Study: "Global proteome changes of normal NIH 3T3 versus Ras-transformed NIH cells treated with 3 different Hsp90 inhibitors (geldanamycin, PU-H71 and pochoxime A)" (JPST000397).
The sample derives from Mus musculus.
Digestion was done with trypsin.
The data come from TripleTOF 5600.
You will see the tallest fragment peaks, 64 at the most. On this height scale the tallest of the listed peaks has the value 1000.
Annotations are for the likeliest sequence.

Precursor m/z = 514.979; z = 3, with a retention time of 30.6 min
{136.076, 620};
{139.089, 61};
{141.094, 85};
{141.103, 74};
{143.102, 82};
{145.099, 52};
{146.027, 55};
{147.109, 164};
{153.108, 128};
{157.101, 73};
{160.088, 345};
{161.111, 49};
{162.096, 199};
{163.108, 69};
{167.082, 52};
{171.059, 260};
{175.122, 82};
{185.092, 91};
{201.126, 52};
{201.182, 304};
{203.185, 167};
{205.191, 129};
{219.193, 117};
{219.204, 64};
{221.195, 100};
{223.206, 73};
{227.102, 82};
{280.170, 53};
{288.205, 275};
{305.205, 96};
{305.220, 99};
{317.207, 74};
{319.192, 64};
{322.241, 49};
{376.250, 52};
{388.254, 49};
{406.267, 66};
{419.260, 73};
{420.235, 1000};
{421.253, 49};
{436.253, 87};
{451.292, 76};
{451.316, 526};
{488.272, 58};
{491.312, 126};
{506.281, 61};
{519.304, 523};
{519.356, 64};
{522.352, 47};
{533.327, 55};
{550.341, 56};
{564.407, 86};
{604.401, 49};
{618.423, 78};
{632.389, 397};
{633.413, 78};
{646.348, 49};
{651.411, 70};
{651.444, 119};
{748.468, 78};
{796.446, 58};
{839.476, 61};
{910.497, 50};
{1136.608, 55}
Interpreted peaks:
* 136.076 = immonium Y
* 167.082 = internal PS-18
* 185.092 = internal PS
* 420.235 = b1
* 451.316 = y1
* 491.312 = a2
* 519.304 = b2
* 564.407 = y2
* 604.401 = a3
* 632.389 = b3
* 633.413 = y3-18
* 651.444 = y3
Leading candidate: [iTRAQ8plex]-DVLYPSLK[iTRAQ8plex]
P(correct): 0.99
Mods: an iTRAQ 8-plex tag on the N-terminus and an iTRAQ 8-plex tag on K8 | Elemental formula: C58[13C]14H119N15[15N]2O19 | Monoisotopic mass: 1541.9279 Da | Explained intensity: 43% | Cleavages seen: 6 of 7 | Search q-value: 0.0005 | Precursor neutral mass: 1541.915 Da | Residues whose order the peaks leave open: Y4-P5